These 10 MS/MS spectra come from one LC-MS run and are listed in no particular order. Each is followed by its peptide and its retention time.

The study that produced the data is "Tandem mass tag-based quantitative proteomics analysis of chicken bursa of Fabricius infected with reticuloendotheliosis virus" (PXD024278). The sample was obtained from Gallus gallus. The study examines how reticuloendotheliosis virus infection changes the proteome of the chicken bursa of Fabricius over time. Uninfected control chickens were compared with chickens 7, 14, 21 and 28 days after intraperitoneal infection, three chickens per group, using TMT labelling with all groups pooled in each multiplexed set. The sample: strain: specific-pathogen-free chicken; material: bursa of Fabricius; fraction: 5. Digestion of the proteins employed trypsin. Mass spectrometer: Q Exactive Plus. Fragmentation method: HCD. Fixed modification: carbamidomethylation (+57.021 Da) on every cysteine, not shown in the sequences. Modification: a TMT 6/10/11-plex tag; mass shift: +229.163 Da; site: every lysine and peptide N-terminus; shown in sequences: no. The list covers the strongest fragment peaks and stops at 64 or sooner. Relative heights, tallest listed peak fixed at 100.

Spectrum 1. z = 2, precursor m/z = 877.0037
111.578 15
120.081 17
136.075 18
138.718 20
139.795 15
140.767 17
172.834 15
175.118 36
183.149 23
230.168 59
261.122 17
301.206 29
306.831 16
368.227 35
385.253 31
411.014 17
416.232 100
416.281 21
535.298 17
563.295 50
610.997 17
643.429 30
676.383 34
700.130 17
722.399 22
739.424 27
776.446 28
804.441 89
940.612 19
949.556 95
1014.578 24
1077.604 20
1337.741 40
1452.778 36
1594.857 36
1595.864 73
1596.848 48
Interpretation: ADFLQPLPAWPIR (very high)
Annotation:
120.081  imm F
175.118  y1
230.168  cleaved tag
301.206  b1
368.227  y3-NH3
385.253  y3
416.232  b2
535.298  a3
563.295  b3
676.383  b4
722.399  y6-NH3
739.424  y6
776.446  a5
804.441  b5
949.556  y8
1014.578  b7
1077.604  y9
1452.778  y12
RT (min): 34.7

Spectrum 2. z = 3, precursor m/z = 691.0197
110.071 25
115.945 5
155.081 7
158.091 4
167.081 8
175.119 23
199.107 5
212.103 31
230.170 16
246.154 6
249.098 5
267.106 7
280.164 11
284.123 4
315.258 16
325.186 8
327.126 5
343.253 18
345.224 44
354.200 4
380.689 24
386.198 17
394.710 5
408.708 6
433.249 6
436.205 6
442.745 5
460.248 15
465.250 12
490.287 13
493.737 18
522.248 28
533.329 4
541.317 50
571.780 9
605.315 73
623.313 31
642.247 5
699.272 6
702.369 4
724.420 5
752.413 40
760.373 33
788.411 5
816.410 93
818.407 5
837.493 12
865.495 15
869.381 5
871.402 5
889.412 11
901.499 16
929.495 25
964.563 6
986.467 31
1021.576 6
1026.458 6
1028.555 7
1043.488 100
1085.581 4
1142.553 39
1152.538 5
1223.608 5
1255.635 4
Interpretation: IM(ox)DPNIVGPEHYDVAR (very high)
Annotation:
110.071  imm H
155.081  int(GP)
158.091  y1-NH3
175.119  y1
212.103  int(PN)
230.170  cleaved tag
246.154  y2
249.098  int(EH-H2O)
267.106  int(EH)
284.123  int(GPE)
315.258  a1
325.186  int(PNI)
327.126  int(DPN)
343.253  b1
345.224  y3
380.689  y6++
436.205  y7-H2O++
460.248  y4
490.287  b2
493.737  y8++
522.248  y9++
541.317  b3-CH4SO
571.780  y10++
605.315  b3
623.313  y5
642.247  int(PEHYD)
702.369  b4
752.413  b5-CH4SO
760.373  y6
788.411  a5
816.410  b5
865.495  b6-CH4SO
871.402  y7-H2O
889.412  y7
901.499  a6
929.495  b6
964.563  b7-CH4SO
986.467  y8
1026.458  y9-NH3
1028.555  b7
1043.488  y9
1085.581  b8
1142.553  y10
1255.635  y11
RT (min): 20.2

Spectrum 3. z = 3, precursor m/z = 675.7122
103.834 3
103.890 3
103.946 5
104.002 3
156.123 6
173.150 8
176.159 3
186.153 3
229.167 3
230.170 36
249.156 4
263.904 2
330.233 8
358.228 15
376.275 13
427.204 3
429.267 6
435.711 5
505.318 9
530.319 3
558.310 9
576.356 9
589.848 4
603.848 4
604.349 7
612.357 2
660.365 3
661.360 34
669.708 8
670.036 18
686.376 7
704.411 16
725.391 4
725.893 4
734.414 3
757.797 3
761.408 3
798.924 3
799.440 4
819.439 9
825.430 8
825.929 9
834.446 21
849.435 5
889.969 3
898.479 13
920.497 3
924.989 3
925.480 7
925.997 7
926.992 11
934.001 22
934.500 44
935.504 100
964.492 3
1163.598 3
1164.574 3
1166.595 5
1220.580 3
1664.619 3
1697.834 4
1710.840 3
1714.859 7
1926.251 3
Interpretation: QAEQYKDQAEK (very high)
Annotation:
230.170  cleaved tag
330.233  a1
358.228  b1
376.275  y1
429.267  b2
505.318  y2
530.319  a3
558.310  b3
576.356  y3
603.848  b6++
661.360  b7++
669.708  p-H2O+++
670.036  p-NH3+++
686.376  b4
704.411  y4
725.391  b8++
725.893  y8-NH3++
734.414  y8++
798.924  y9++
819.439  y5
825.430  b10++
825.929  y10-NH3++
834.446  y10++
849.435  b5
RT (min): 12.1

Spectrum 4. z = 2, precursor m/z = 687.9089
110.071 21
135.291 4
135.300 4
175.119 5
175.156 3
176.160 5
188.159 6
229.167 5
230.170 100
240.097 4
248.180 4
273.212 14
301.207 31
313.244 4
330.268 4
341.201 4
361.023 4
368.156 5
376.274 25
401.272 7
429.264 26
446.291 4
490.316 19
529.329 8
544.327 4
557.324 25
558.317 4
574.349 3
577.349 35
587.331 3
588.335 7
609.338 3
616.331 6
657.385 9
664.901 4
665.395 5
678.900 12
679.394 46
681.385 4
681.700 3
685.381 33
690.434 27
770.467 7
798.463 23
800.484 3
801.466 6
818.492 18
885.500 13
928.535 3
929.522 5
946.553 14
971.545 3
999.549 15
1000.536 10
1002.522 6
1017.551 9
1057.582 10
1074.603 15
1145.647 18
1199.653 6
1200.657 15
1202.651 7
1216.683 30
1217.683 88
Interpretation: AQQQLSNK (very high)
Annotation:
230.170  cleaved tag
273.212  a1
301.207  b1
376.274  y1
401.272  a2
429.264  b2
490.316  y2
529.329  a3
557.324  b3
577.349  y3
657.385  a4
678.900  p-H2O++
679.394  p-NH3++
685.381  b4
690.434  y4
770.467  a5
798.463  b5
800.484  y5-H2O
801.466  y5-NH3
818.492  y5
885.500  b6
928.535  y6-H2O
929.522  y6-NH3
946.553  y6
971.545  a7
999.549  b7
1057.582  y7-NH3
1074.603  y7
RT (min): 11.3

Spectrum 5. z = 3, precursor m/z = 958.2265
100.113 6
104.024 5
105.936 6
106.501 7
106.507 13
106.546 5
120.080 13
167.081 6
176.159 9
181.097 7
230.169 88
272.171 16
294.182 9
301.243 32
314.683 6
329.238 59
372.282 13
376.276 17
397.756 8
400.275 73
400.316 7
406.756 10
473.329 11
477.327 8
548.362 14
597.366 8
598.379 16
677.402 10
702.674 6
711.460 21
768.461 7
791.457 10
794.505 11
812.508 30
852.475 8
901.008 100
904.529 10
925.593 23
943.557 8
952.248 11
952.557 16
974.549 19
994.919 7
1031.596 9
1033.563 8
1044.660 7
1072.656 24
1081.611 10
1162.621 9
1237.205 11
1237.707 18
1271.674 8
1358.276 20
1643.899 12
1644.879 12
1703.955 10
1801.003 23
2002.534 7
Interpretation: VAPTITLFPPSKEELNEATK (very high)
Annotation:
120.080  imm F
230.169  cleaved tag
301.243  a1
329.238  b1
372.282  a2
376.276  y1
400.275  b2
477.327  y2
548.362  y3
598.379  b4
677.402  y4
711.460  b5
791.457  y5
794.505  b6-H2O
812.508  b6
852.475  y11++
901.008  y12++
904.529  y6
925.593  b7
952.557  p-NH3+++
974.549  y13++
1033.563  y7
1044.660  a8
1072.656  b8
1081.611  y15++
1162.621  y8
1237.205  y18++
1237.707  y18++ iso1
1703.955  y11
1801.003  y12
RT (min): 30.5

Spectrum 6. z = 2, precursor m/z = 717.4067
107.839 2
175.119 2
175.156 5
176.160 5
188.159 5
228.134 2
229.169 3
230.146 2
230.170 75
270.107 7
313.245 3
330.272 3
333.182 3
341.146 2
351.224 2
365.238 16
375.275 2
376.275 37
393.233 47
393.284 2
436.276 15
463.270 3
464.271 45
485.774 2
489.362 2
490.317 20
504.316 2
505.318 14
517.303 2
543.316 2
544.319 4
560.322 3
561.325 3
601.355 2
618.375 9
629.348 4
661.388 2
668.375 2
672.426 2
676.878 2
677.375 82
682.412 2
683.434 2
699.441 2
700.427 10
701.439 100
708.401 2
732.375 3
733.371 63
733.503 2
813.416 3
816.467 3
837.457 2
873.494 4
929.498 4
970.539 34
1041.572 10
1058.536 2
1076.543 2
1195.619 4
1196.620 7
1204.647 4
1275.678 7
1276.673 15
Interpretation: YAPGDPVEK (very high)
Annotation:
230.170  cleaved tag
270.107  int(PGD)
341.146  int(APGD)
351.224  y4++
365.238  a1
376.275  y1
393.233  b1
436.276  a2
464.271  b2
485.774  y7++
505.318  y2
543.316  b3-H2O
561.325  b3
683.434  y4-H2O
701.439  y4
708.401  p-H2O++
733.371  b5
816.467  y5
873.494  y6
929.498  b7
970.539  y7
1041.572  y8
1058.536  b8
RT (min): 17.2

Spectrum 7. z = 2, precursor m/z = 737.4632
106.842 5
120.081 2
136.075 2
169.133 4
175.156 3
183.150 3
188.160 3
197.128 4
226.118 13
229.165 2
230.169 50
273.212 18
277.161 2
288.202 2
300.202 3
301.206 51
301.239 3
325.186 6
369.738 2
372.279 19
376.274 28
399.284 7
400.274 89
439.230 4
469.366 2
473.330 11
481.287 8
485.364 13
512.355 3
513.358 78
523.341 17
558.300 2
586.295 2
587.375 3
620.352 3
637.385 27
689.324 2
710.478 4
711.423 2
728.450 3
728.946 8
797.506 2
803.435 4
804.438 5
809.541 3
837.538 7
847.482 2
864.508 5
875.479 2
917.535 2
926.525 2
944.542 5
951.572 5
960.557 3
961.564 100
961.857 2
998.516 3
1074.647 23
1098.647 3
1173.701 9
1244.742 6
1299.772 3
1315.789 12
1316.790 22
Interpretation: AVLPQVNFK (very high)
Annotation:
120.081  imm F
226.118  int(PQ)
230.169  cleaved tag
273.212  a1
301.206  b1
325.186  int(PQV)
372.279  a2
376.274  y1
400.274  b2
439.230  int(PQVN)
481.287  y6++
485.364  a3
513.358  b3
523.341  y2
586.295  int(PQVNF)
637.385  y3
728.450  p-H2O++
728.946  p-NH3++
809.541  a6
837.538  b6
847.482  y5-NH3
864.508  y5
944.542  y6-NH3
951.572  b7
961.564  y6
1074.647  y7
1098.647  b8
RT (min): 27.8

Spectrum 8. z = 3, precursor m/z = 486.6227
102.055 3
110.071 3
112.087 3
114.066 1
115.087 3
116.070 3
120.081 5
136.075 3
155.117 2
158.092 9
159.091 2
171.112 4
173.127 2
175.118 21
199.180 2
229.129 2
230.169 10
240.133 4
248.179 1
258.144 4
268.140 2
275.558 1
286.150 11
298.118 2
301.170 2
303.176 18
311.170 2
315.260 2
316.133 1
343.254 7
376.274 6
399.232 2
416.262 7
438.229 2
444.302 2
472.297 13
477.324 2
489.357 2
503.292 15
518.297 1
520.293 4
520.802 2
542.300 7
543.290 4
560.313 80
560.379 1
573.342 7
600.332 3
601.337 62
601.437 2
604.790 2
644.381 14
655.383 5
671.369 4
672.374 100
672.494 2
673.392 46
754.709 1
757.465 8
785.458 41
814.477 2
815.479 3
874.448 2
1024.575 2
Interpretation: LEEAILGSIGAR (very high)
Annotation:
102.055  imm E
112.087  imm R-NH3
158.092  y1-NH3
171.112  int(LG)
175.118  y1
229.129  y2-NH3
230.169  cleaved tag
240.133  int(LGS-H2O)
258.144  int(LGS)
286.150  y3-NH3
303.176  y3
315.260  a1
343.254  b1
399.232  y4-NH3
416.262  y4
444.302  a2
472.297  b2
503.292  y5
542.300  y6-H2O
543.290  y6-NH3
560.313  y6
573.342  a3
601.337  b3
644.381  a4
655.383  y7-H2O
672.374  b4
673.392  y7
757.465  a5
785.458  b5
1024.575  b8-H2O
RT (min): 30.6

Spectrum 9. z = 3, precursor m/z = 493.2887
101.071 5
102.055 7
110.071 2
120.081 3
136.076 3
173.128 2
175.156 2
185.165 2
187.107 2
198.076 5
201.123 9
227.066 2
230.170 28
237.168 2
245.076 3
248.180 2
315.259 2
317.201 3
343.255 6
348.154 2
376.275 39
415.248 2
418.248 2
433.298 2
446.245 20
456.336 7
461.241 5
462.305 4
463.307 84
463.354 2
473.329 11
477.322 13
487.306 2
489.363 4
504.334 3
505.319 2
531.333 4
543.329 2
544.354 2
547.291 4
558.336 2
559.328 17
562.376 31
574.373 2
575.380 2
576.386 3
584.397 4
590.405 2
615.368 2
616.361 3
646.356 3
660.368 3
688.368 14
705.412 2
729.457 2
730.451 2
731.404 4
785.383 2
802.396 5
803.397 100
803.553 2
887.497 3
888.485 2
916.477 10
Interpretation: SELEDIVSK (very high)
Annotation:
102.055  imm E
187.107  int(VS)
227.066  int(ED-H2O)
230.170  cleaved tag
245.076  int(ED)
317.201  b1
376.275  y1
418.248  a2
446.245  b2
463.307  y2
531.333  a3
559.328  b3
562.376  y3
688.368  b4
785.383  b5-H2O
803.397  b5
888.485  a6
916.477  b6
RT (min): 24.3

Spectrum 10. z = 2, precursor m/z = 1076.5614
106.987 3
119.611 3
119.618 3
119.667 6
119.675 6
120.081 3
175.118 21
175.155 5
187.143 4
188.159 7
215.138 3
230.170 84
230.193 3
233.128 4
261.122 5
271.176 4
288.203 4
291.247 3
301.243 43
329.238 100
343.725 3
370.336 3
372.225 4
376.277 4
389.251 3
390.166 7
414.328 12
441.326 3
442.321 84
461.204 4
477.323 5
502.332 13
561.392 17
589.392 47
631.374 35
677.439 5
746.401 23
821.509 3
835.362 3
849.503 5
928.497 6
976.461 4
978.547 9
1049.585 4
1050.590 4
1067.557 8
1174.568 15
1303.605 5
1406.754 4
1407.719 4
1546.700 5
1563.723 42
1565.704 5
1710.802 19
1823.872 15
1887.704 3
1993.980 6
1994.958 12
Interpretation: VIFPYEAQNDDELTIR (very high)
Annotation:
120.081  imm F
175.118  y1
187.143  int(LT-CO)
215.138  int(LT)
230.170  cleaved tag
233.128  int(PY-CO)
261.122  int(PY)
271.176  y2-NH3
288.203  y2
301.243  a1
329.238  b1
372.225  y3-NH3
389.251  y3
390.166  int(PYE)
414.328  a2
442.321  b2
461.204  int(PYEA)
502.332  y4
561.392  a3
589.392  b3
631.374  y5
746.401  y6
821.509  a5
849.503  b5
978.547  b6
1049.585  b7
1050.590  b7 iso1
1067.557  p-H2O++
1174.568  y10
1303.605  y11
1546.700  y13-NH3
1563.723  y13
1710.802  y14
1823.872  y15
RT (min): 29.9